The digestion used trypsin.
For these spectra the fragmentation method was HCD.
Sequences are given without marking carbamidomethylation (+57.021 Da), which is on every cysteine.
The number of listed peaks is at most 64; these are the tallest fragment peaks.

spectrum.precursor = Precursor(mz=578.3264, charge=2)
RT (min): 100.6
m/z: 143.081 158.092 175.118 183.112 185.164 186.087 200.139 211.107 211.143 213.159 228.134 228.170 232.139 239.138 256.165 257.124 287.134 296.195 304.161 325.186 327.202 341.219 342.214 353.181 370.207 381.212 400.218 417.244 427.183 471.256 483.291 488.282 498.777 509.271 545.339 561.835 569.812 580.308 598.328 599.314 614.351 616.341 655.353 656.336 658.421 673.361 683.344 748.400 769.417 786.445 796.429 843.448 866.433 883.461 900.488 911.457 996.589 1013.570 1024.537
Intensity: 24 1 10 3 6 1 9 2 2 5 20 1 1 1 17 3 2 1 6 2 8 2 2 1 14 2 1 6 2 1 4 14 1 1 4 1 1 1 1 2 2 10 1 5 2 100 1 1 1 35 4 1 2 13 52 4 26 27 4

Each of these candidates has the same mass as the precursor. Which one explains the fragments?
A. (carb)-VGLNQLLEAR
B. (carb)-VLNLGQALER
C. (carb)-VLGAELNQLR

Answer: B ((carb)-VLNLGQALER). b and y ion matches: 4 for A, 13 for B and 5 for C.

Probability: 99%
Fragment ions: 143.081 -> b1 | 158.092 -> y1-17 | 175.118 -> y1 | 186.087 -> internal-GQ | 200.139 -> internal-LN-28 | 228.134 -> internal-LN | 228.170 -> a2 | 256.165 -> b2 | 257.124 -> internal-GQA | 287.134 -> y2-17 | 304.161 -> y2 | 341.219 -> internal-LNL | 342.214 -> a3 | 353.181 -> b3-17 | 370.207 -> b3 | 400.218 -> y3-17 | 417.244 -> y3 | 471.256 -> y4-17 | 483.291 -> b4 | 488.282 -> y4 | 498.777 -> y9-17^2 | 569.812 -> prec-17^2 | 598.328 -> y5-18 | 599.314 -> y5-17 | 616.341 -> y5 | 655.353 -> y6-18 | 656.336 -> y6-17 | 673.361 -> y6 | 769.417 -> y7-17 | 786.445 -> y7 | 883.461 -> y8-17 | 900.488 -> y8 | 1013.570 -> y9